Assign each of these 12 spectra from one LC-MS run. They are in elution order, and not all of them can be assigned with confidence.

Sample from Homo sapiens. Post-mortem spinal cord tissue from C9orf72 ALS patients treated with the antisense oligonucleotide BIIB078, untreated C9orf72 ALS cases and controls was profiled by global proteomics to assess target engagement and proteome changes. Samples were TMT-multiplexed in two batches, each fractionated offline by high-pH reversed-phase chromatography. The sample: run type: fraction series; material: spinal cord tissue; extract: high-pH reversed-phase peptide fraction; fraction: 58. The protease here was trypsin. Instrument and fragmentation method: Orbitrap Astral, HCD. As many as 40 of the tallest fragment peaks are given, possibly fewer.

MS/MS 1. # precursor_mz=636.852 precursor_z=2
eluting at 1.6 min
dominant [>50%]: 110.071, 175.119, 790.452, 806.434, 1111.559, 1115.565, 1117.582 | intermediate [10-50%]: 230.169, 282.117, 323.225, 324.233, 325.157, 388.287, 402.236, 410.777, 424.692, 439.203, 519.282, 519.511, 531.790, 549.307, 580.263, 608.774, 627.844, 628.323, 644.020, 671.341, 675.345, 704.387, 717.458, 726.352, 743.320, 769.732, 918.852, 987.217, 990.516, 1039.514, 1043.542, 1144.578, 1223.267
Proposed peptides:
* [TMTpro]-EGNVLGHSR (prob. 0.45)
Observed mass: 1271.689 Da
Explained peaks:
110.071,imm. H
175.119,y1
439.203,y4-17
627.844,prec-18^2
704.387,b4

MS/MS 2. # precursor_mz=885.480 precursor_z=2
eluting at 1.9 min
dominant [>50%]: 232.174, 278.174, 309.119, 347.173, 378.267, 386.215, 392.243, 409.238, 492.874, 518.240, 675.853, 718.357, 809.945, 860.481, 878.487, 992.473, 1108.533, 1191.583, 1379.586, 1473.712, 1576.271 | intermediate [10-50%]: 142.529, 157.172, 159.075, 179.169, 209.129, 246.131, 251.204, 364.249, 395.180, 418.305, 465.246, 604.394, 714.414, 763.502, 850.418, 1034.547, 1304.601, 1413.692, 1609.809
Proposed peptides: no peptide assigned
Observed mass: 1768.945 Da

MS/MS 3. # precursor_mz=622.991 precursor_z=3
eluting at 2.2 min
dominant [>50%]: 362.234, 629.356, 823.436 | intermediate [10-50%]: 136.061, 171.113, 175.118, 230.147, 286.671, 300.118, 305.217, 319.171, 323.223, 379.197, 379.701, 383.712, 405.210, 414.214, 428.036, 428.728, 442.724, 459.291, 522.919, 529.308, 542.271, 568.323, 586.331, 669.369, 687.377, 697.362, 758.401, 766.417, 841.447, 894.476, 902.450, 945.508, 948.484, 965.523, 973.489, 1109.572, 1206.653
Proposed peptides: no reliable match
Observed mass: 1865.951 Da

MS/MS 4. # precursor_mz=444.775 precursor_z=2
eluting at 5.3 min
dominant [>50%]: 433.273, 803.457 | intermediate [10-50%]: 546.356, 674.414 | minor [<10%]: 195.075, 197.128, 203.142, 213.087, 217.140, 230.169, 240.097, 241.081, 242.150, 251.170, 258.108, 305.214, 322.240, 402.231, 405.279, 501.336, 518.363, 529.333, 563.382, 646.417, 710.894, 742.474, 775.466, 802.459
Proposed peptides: not identified
Observed mass: 887.535 Da

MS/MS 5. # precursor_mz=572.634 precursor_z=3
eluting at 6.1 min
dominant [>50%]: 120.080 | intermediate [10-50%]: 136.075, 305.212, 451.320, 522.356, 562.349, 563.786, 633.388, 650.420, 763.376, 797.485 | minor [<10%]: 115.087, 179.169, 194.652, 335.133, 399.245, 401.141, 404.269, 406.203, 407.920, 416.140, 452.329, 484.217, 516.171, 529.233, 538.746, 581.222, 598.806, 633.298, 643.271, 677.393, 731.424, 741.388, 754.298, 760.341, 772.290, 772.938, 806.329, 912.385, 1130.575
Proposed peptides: not identified
Observed mass: 1714.880 Da

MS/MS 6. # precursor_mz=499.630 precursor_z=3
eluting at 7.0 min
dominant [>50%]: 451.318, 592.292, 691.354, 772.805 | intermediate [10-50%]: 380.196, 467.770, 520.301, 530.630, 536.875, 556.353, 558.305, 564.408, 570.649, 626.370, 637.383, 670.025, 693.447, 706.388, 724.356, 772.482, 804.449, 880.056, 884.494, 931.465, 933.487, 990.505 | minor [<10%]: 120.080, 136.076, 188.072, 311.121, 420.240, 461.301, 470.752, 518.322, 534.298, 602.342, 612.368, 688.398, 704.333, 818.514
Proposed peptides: none found
Observed mass: 1495.868 Da

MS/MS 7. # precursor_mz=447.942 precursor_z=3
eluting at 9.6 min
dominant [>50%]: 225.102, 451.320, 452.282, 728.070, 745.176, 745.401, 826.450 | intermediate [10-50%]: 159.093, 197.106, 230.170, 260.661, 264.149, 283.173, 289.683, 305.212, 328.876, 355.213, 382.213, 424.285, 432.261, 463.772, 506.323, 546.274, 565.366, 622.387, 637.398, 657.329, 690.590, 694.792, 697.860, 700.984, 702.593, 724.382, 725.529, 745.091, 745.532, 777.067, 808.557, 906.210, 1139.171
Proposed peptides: unidentified
Observed mass: 1340.804 Da

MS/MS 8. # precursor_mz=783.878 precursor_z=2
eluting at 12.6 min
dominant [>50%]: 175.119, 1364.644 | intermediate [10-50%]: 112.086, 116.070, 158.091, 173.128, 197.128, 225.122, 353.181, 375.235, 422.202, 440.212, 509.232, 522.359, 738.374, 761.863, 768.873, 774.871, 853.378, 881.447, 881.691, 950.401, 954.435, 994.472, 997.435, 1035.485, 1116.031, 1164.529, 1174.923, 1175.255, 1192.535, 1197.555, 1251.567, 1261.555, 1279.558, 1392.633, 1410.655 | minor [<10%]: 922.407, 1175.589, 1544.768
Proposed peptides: none found
Observed mass: 1565.741 Da

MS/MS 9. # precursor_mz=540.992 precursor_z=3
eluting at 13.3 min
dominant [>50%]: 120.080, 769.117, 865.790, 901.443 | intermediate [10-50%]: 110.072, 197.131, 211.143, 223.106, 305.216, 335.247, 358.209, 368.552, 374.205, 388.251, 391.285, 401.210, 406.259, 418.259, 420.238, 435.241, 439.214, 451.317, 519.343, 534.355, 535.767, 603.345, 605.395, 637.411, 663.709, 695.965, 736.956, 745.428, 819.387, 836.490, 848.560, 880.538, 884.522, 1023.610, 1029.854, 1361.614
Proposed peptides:
* [TMTpro]-TIFPLFM[Oxidation]K[TMTpro] (prob. 0.85)
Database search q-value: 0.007; Protein match: Beta-catenin-like protein 1 (CTNNBL1, Q8WYA6); Observed mass: 1619.954 Da
Explained peaks:
120.080,imm. F
358.209,IFP internal
406.259,b1
451.317,y1
519.343,b2
534.355,y2-64
1023.610,b6

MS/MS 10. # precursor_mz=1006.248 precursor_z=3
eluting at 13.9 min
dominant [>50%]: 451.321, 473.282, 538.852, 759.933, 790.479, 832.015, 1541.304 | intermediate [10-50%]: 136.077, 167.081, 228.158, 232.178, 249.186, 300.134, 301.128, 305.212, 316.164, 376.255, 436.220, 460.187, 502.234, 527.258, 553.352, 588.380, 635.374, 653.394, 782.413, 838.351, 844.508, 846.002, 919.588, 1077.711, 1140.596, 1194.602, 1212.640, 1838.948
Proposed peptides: unidentified
Observed mass: 3015.722 Da

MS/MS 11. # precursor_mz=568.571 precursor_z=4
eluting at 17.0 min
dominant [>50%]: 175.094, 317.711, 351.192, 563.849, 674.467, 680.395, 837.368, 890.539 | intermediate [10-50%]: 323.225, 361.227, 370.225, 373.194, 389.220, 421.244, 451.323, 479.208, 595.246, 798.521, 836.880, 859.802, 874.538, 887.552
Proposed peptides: no reliable match
Observed mass: 2270.255 Da

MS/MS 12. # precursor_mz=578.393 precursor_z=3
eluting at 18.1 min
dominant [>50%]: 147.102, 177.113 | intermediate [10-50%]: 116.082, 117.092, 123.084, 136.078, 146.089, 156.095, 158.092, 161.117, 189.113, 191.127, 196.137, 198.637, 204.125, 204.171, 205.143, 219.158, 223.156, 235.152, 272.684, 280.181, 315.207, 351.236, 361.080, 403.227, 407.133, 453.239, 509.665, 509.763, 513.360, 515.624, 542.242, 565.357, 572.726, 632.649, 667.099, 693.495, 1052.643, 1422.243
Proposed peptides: no reliable match
Observed mass: 1732.157 Da